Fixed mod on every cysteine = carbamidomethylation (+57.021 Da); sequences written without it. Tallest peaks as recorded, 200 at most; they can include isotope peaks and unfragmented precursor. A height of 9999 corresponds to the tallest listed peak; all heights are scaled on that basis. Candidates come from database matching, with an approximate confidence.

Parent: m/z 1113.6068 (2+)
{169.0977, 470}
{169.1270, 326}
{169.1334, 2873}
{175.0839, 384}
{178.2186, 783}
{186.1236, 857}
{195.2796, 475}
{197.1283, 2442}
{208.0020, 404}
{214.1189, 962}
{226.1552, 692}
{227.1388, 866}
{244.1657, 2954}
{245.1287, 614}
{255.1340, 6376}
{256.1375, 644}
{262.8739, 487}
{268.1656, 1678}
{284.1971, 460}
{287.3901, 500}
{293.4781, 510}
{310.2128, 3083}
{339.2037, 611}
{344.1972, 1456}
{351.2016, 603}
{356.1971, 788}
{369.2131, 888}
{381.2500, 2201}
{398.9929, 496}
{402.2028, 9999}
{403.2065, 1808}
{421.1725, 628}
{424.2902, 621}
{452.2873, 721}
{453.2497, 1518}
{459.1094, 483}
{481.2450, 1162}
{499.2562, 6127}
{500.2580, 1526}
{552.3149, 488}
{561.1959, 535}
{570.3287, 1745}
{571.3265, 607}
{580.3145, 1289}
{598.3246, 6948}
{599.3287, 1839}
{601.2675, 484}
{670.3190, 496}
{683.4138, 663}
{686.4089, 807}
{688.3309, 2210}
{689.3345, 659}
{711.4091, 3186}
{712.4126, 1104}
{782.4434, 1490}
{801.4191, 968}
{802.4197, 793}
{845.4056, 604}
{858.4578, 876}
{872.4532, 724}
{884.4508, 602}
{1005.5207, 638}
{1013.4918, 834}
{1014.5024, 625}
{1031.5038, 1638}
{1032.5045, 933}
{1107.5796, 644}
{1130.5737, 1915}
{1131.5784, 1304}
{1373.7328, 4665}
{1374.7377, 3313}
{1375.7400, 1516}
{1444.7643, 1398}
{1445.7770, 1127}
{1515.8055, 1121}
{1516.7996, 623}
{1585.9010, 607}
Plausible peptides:
1. [Delta:H(2)C(2)]-LDFPVLAAPAVTFGDITEVPK - fairly high, 90%
PTMs: an acetaldehyde adduct on the N-terminus; Theoretical neutral mass: 2225.1984 Da; Intensity explained: 76%; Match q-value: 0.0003; Species: Flavobacterium johnsoniae; Neutral mass: 2225.199 Da
Peak assignments: int. AP = 169.10; int. PV-CO = 169.13; int. PV = 197.13; y_2-H2O = 226.16; a_2 = 227.14; y_2 = 244.17; int. FP = 245.13; b_2 = 255.13; b_2 13C = 256.14; int. PAV = 268.17; int. VLA = 284.20; int. PVL = 310.21; int. APAV = 339.20; int. FPV = 344.20; int. PAVT = 369.21; int. PVLA = 381.25; b_3 = 402.20; b_3 13C = 403.21; int. TFGD = 421.17; int. PVLAA = 452.29; b_4-H2O = 481.25; b_4 = 499.26; b_4 13C = 500.26; a_5 = 570.33; a_5 13C = 571.33; b_5-H2O = 580.31; b_5 = 598.32; b_5 13C = 599.33; a_6 = 683.41; y_6 = 686.41; b_6 = 711.41; b_6 13C = 712.41; b_7 = 782.44; y_8 = 858.46; y_9 = 1005.52; y_13 = 1373.73; y_13 13C = 1374.74; y_13 13C2 = 1375.74; y_14 = 1444.76; y_14 13C = 1445.78; y_15 = 1515.81; y_15 13C = 1516.80

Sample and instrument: In terms of species, the sample is from Flavobacterium johnsoniae UW101. Conditions of this sample: strain: UW101; extract: SDS-PAGE gel bands, trypsin digest. Proteolytic enzyme: trypsin. The data come from Orbitrap Fusion Lumos.